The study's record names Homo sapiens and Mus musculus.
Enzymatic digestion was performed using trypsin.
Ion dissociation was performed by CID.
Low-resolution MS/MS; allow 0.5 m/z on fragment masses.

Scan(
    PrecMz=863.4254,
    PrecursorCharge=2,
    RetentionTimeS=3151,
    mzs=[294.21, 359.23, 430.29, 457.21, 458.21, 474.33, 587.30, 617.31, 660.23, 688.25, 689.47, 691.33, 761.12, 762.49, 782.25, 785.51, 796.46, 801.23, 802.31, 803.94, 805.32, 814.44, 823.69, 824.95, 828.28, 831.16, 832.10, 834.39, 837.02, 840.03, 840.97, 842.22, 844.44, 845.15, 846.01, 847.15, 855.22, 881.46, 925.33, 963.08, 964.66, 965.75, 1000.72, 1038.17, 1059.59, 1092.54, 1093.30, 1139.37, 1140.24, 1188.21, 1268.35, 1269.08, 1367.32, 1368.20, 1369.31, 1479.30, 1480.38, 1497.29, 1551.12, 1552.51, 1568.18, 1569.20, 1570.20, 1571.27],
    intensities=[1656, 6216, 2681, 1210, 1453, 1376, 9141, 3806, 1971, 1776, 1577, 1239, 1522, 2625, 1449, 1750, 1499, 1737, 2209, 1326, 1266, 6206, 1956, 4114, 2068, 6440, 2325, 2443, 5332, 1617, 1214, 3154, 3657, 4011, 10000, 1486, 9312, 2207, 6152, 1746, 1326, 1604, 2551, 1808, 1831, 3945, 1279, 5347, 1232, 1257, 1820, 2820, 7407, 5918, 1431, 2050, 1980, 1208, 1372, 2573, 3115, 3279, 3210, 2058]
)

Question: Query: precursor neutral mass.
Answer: Using (m/z − 1.00728) × 2, the mass is 1724.836 Da.

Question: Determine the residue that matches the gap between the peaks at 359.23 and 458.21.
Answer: The step is 98.98; valine (V) has residue mass 99.07 and matches it.

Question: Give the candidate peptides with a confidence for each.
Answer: [+229.1629]-EVETLYQC[+57.0215]QGNR
Confidence: confident
Could also be: none close

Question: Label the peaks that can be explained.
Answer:
474.33  y4
925.33  y7 +YQC[+57.0215]
1139.37  y9 +TL
359.23  b1 +[+229.1629]-E
458.21  b2 +V
587.30  b3 +E
688.25  b4 +T
1092.54  b7 +LYQ
457.21  y4-NH3
430.29  a2
855.22  precursor-NH3 2+
1140.24  y9 iso1

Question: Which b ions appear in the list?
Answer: b1, b2, b3, b4 and b7.

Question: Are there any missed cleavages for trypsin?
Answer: It has none.

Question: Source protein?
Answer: MAP kinase-interacting serine/threonine-protein kinase 1 (Mknk1, O08605, Mus musculus), residues 94 to 105.